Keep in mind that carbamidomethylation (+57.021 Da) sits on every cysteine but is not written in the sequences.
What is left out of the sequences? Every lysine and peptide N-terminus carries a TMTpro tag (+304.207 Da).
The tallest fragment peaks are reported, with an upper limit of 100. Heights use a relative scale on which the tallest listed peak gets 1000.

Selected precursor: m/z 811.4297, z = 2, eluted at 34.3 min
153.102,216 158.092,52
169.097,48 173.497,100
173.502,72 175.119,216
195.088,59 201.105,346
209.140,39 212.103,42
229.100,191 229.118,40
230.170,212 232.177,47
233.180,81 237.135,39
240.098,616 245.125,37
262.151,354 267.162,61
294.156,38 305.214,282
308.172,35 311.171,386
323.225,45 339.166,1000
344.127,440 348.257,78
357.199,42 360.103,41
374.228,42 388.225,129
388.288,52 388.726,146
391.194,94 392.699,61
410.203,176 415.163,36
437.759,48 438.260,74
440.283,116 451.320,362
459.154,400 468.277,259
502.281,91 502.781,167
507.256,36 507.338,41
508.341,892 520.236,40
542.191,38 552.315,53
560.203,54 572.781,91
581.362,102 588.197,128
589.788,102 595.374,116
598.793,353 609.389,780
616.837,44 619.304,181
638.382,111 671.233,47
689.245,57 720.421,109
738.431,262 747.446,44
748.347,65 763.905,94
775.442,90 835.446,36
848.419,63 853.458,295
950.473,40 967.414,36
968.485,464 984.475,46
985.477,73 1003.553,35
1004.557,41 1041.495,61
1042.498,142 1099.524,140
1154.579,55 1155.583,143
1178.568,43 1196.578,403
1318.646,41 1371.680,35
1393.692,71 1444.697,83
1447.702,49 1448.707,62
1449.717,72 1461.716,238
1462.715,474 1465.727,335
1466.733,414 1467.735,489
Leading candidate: YLGHVEVEESR
Reliability: good
Modified residues: only the fixed ones | Calculated monoisotopic mass: 1620.8432 Da | Error: +1.0 ppm | Share of listed intensity explained: 15% | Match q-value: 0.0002 | Protein match: Numb-like protein (Numbl, A1L1I3) | Taxon: Rattus norvegicus
Ion assignments: {"y1": 175.12, "y2": 262.15, "y3": 391.19, "y4": 520.24, "y5": 619.30, "y6": 748.35, "y8": 984.48, "y9": 1041.50, "y10": 1154.58, "b1": 468.28, "b2": 581.36, "b3": 638.38, "b4": 775.44, "b5^2": 437.76, "b6": 1003.55, "b6^2": 502.28, "y1-NH3": 158.09, "y2-NH3": 245.13, "a1": 440.28, "a4": 747.45, "cleaved tag": 305.21, "b6 isotope": 1004.56}

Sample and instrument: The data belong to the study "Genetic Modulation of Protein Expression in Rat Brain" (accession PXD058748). Derived from Rattus norvegicus. Experimental condition: material: whole brain. The protein sample was treated with trypsin for digestion. Tandem mass spectra were obtained on Orbitrap Fusion by means of HCD fragmentation.